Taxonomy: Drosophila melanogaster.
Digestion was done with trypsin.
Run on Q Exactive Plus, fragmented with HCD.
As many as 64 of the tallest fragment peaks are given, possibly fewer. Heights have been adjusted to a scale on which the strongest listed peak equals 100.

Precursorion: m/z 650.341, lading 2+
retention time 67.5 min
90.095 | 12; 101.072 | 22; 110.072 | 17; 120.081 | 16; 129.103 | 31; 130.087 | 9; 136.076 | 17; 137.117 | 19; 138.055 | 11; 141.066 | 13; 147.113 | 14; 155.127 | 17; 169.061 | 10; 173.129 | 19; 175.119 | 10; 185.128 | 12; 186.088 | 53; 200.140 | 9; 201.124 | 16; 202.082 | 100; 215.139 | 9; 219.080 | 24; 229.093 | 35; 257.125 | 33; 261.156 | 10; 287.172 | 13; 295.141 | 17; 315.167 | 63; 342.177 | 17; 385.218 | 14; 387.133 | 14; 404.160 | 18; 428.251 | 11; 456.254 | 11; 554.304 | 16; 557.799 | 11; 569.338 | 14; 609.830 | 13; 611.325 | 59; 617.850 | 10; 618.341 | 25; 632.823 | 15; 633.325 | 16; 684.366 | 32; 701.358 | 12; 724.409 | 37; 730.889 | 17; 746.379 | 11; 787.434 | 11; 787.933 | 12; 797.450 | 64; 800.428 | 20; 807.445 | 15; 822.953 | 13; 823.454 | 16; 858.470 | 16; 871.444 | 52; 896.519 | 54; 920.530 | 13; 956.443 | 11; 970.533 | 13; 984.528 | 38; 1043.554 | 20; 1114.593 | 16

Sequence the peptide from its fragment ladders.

The neutral mass calculated from the precursor m/z 650.341 and charge 2+ is 1298.667 Da.

Beginning at water plus a proton (19.018), read the y ions from the C-terminus:
y1 155.127: +136.109 = K(+8.01)
y3 385.218: +230.091 = a gap, perhaps E + T, or M + V
y4 456.254: +71.036 = A
y5 569.338: +113.084 = L/I
y6 684.366: +115.028 = D
y7 797.450: +113.084 = L/I
y8 896.519: +99.069 = V
y9 1043.554: +147.035 = M(+15.99)
y10 1114.593: +71.039 = A
From the final y ion to the full peptide (MH+): 185.08 = a gap, perhaps A + N, or G + Q

The b series goes from the N-terminus, and its starting value is a proton (1.007):
b2 186.088: +185.081 = a gap, perhaps A + N, or G + Q
b3 257.125: +71.037 = A
b4 404.160: +147.035 = M(+15.99)

These singly charged ions give only part of the sequence: <185.081>AM(+15.99)VLDLA<230.091>K(+8.01). Any L could be I.

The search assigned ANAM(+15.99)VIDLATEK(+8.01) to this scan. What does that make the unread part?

AN weighs 185.080, for the gap of 185.081.
TE weighs 230.090, for the gap of 230.091.
Total: 1298.663 Da calculated, 1298.667 Da from the precursor.

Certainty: high
Fragment assignments:
m/z 155.127: y1
m/z 385.218: y3
m/z 456.254: y4
m/z 569.338: y5
m/z 684.366: y6
m/z 797.450: y7
m/z 896.519: y8
m/z 1043.554: y9
m/z 1114.593: y10
m/z 557.799: y10^2+
m/z 186.088: b2
m/z 257.125: b3
m/z 404.160: b4
m/z 137.117: y1-H2O
m/z 169.061: b2-NH3
m/z 387.133: b4-NH3
m/z 618.341: precursor-CH4SO^2+